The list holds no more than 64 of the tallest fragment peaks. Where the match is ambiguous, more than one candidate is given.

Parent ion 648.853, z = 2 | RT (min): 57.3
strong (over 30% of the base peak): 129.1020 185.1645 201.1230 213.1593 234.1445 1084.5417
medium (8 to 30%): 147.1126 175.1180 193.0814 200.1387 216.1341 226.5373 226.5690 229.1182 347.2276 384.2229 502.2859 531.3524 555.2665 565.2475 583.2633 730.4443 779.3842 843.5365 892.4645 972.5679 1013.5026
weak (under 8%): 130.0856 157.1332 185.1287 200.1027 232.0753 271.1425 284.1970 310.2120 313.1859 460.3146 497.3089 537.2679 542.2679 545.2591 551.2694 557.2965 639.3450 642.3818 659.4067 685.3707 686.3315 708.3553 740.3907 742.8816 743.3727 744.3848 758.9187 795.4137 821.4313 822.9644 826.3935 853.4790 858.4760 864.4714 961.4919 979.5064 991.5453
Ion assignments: 193.0814 is y2 | 502.2859 is y5 | 639.3450 is y6 | 740.3907 is y7 | 853.4790 is y8 | 1013.5026 is y9 | 1084.5417 is y10 | 213.1593 is b2 | 284.1970 is b3 | 795.4137 is b7 | 892.4645 is b8 | 991.5453 is b9 | 185.1645 is a2 | 864.4714 is a8 | 310.2120 is internal-PVL
Sequence: VIAC(cam)ITHPVLSS
Probability correct: 99%
PTMs: carbamidomethylation on C4
Formula: C57H97N15O17S
Calculated monoisotopic mass: 1295.6908 Da
Bonds covered: 9 of 11
Peptide ends: one end was not made by the enzyme
Order not shown by the fragments: V1-I2

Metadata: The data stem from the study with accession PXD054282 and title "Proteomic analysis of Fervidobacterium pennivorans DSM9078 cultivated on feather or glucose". The sample derives from Fervidobacterium pennivorans DSM 9078. Sample conditions: strain: DSM 9078; genome: CP003260. The proteins had been digested by trypsin. The measurements were made on Orbitrap Exploris 480.